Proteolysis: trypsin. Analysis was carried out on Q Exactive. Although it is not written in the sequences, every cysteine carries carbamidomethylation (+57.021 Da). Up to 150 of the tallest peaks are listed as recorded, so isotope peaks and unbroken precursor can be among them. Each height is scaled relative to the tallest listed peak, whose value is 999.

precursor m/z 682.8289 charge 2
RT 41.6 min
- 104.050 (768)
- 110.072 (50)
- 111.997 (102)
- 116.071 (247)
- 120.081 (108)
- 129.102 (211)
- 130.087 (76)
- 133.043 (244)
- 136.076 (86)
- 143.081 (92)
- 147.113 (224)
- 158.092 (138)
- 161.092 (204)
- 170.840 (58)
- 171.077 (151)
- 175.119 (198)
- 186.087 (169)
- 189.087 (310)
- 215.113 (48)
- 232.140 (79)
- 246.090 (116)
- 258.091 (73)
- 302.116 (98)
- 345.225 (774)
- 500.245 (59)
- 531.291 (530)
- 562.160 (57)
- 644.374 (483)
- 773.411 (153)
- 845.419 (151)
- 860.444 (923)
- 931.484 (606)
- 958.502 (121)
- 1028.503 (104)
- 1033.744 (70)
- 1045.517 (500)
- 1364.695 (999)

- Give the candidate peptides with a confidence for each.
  {"STMNASEIADLGR": 0.99}

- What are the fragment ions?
  y1-NH3	158.092
a2	161.092
b2-H2O	171.077
y1	175.119
NA internal	186.087
b2	189.087
y2-NH3	215.113
y2	232.140
MN internal	246.090
b3-H2O	302.116
y3	345.225
y5	531.291
y6	644.374
y7	773.411
y8	860.444
y9	931.484
y10-NH3	1028.503

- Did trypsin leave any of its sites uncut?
  No site was missed.

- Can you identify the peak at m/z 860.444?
  m/z 860.444 is labelled y8, which refers to the last 8 residues (SEIADLGR), charge 1+.

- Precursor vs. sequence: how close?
  Error +2.2 ppm vs. calculated m/z 682.8274.